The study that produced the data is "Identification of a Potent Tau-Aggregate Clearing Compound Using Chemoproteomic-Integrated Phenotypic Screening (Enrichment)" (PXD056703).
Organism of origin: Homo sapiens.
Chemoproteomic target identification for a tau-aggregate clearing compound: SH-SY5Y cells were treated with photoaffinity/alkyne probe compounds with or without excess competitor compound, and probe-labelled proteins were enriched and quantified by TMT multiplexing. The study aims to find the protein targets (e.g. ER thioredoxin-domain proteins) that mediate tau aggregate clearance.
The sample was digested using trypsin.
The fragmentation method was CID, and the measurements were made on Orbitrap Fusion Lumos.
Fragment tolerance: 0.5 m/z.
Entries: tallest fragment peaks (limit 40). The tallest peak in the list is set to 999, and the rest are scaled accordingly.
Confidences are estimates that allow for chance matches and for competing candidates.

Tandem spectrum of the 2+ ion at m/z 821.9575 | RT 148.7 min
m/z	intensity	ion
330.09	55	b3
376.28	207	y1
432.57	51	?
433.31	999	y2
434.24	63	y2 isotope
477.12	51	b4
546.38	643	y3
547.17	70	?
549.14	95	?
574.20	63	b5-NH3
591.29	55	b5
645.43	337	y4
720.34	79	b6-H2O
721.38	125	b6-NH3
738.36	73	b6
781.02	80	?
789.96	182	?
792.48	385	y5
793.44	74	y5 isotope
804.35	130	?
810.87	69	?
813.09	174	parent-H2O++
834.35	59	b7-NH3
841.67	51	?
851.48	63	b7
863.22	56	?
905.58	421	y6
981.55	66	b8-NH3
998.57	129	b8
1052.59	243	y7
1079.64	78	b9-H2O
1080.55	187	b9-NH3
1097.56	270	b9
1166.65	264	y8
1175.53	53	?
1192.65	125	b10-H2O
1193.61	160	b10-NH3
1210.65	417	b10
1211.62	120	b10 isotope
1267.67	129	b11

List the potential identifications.
LTDFNFLM[Oxidation]VLGK[TMT6plex], probability 99%

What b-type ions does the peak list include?
b3, b4, b5, b6, b7, b8, b9, b10 and b11.